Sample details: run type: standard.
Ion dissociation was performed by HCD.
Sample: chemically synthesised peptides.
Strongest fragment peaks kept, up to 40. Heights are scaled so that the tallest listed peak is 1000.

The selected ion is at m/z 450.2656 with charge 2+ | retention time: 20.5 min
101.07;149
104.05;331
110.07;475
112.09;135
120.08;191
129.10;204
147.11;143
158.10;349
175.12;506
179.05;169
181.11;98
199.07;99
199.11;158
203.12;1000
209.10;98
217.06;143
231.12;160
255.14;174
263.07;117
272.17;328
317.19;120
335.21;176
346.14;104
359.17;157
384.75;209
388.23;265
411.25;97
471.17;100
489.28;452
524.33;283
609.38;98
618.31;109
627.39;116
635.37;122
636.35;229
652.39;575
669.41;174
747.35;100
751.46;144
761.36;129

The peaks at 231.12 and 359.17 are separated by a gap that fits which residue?
A residue mass of 128.06, that of glutamine (Q), matches the observed gap of 128.05.

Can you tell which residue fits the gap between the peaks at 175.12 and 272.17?
The two peaks differ by 97.05; this matches proline (P), residue mass 97.05.

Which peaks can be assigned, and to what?
203.12: a2
652.39: y5-NH3
175.12: y1
104.05: immonium M
272.17: y2
524.33: y4-NH3
384.75: y6++
335.21: y5++
669.41: y5
255.14: y2-NH3
231.12: b2
359.17: b3
101.07: immonium Q
751.46: y6-NH3
112.09: immonium R-NH3
411.25: y3-NH3

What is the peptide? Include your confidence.
MVQLRPR
Est. probability: 0.98
Other contenders: -

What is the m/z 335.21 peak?
m/z 335.21 is y5++: the last 5 residues (QLRPR), charge 2+.

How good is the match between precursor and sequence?
Error -0.5 ppm vs. calculated m/z 450.2658.

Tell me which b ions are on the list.
b2 and b3.